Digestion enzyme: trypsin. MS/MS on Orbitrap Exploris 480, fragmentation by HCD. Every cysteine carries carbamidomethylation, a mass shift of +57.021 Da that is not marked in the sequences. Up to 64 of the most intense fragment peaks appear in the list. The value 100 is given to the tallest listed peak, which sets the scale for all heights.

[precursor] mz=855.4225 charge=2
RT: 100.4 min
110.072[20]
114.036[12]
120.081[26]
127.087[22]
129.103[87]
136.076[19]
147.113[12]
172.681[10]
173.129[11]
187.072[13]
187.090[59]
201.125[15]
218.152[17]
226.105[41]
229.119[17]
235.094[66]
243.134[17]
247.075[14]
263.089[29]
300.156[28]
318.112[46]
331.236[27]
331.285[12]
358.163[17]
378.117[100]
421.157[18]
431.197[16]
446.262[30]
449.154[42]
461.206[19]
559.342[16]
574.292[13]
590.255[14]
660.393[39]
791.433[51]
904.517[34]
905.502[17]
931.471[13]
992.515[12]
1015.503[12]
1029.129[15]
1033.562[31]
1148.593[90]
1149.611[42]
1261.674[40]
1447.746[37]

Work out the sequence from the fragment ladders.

The precursor is at m/z 855.4225, its charge is 2+, and its neutral mass is 1708.830 Da.

Stepping through the y ions from the C-terminus, beginning from water plus a proton (19.018):
y1 147.113: +128.095 = K
y2 218.152: +71.039 = A
y3 331.236: +113.084 = L/I
y4 446.262: +115.026 = D
y5 559.342: +113.080 = L/I
y6 660.393: +101.051 = T
y7 791.433: +131.040 = M
y8 904.517: +113.084 = L/I
y9 1033.562: +129.045 = E
y10 1148.593: +115.031 = D
y11 1261.674: +113.081 = L/I
y(n) 1447.746: +186.072 = a gap (could be W, or A + D, or E + G, in either order)
Spacing between the final y ion and MH+: 262.09 = a gap (could be D + F, or M + M, in either order)

Beginning at a proton (1.007), read the b ions from the N-terminus:
b2 263.089: +262.082 = a gap (could be D + F, or D + M(+15.99), or M + M, in either order)
b3 378.117: +115.028 = D
b4 449.154: +71.037 = A

Result: [262.082]DALDELMTLDLAK, incomplete where a mass is shown. Leu and Ile weigh the same, so both are written L.

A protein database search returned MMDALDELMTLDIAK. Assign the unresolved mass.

Gap 262.082 -> MM (262.081)
Calculated mass 1708.809 Da; observed 1708.830 Da.

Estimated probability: 0.90
Ion assignments:
129.103 → y1-H2O
147.113 → y1
187.072 → internal-DA
201.125 → y2-NH3
218.152 → y2
229.119 → internal-LD
235.094 → a2
243.134 → internal-EL
247.075 → internal-MD
263.089 → b2
300.156 → internal-DAL
318.112 → internal-MDA
331.236 → y3
358.163 → internal-LDE
378.117 → b3
421.157 → a4
431.197 → internal-MDAL
446.262 → y4
449.154 → b4
461.206 → internal-MTLD
559.342 → y5
660.393 → y6
791.433 → y7
904.517 → y8
1033.562 → y9
1148.593 → y10
1261.674 → y11
1447.746 → y13